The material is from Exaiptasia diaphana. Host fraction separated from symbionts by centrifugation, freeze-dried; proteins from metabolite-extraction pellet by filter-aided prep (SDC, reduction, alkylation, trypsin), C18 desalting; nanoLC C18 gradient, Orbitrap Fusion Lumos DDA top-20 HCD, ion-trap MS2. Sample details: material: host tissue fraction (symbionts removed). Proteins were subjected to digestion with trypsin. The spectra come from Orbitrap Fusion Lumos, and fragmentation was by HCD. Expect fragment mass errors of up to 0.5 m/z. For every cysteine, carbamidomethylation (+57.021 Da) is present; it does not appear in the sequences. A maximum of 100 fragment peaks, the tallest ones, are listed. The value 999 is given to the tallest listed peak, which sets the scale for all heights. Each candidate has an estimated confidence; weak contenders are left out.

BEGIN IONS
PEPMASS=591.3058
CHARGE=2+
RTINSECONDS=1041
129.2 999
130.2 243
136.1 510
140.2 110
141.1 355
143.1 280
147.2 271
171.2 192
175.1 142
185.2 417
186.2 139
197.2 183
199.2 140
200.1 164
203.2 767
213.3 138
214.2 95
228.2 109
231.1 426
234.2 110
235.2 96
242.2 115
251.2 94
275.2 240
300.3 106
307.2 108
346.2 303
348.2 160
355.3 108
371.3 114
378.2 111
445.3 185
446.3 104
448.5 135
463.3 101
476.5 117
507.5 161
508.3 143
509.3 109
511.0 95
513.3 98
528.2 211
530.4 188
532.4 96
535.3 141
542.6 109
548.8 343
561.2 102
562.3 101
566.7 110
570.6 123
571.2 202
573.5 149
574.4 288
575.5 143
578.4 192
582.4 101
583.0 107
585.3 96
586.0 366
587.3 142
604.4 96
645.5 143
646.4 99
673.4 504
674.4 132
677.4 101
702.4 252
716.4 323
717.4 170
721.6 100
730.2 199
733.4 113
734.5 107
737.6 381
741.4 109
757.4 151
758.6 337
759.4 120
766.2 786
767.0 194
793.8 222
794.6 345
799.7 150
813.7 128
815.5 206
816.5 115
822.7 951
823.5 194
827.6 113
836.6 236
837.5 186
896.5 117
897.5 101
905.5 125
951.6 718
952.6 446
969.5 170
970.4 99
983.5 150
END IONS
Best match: TEDYVEAVKK, 0.99
PTMs: none
Mass error: -0.4 ppm
Cleavages seen: 7 of 9
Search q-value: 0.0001
Source protein: Enoyl reductase (ER) domain-containing protein (A0A913XHW3)
Precursor neutral mass: 1180.597 Da
Residues whose order the peaks leave open: T1-E2, A7-V8
Identified fragments: 129.2 y(1)-H2O+, 136.1 Y immonium, 147.2 y(1)+, 203.2 a(2)+, 231.1 b(2)+, 275.2 y(2)+, 346.2 b(3)+, 445.3 y(4)+, 476.5 y(8)++, 574.4 y(5)+, 575.5 y(5)+ isotope, 582.4 prec-H2O++, 673.4 y(6)+, 674.4 y(6)+ isotope, 836.6 y(7)+, 951.6 y(8)+, 952.6 y(8)+ isotope